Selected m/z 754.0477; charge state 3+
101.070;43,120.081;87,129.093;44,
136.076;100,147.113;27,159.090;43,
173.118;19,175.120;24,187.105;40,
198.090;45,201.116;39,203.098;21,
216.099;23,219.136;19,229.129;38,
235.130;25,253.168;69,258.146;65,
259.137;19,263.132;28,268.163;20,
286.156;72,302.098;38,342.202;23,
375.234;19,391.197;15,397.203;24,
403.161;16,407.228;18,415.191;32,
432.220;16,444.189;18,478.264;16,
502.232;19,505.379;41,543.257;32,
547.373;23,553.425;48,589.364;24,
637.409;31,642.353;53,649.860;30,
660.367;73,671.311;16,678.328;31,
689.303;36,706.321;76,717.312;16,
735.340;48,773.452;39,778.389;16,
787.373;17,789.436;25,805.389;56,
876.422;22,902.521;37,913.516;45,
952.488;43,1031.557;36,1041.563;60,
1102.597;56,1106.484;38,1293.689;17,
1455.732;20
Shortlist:
1) VWEQYVADDLQS[-18.0106]ALGLDSLR, probability 85%
Chemical formula: C101H154N26O33 | Share of listed intensity explained: 44% | Cleavages seen: 13 of 19 | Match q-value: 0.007
Interpreted peaks:
136.076	immonium Y
706.321	b(5)
660.367	y(6)
286.156	b(2)
1041.563	y(10)
805.389	b(6)
642.353	y(6)-H2O
913.516	y(9)
159.090	immonium W
101.070	immonium Q
773.452	y(7)
302.098	internal-ADD
1106.484	b(9)
689.303	b(5)-NH3
543.257	b(4)
415.191	b(3)
678.328	a(5)
175.120	y(1)
876.422	b(7)
1455.732	y(14)
375.234	y(3)
444.189	internal-WEQ
787.373	b(6)-H2O
391.197	internal-QYV

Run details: Protease for the digest: trypsin.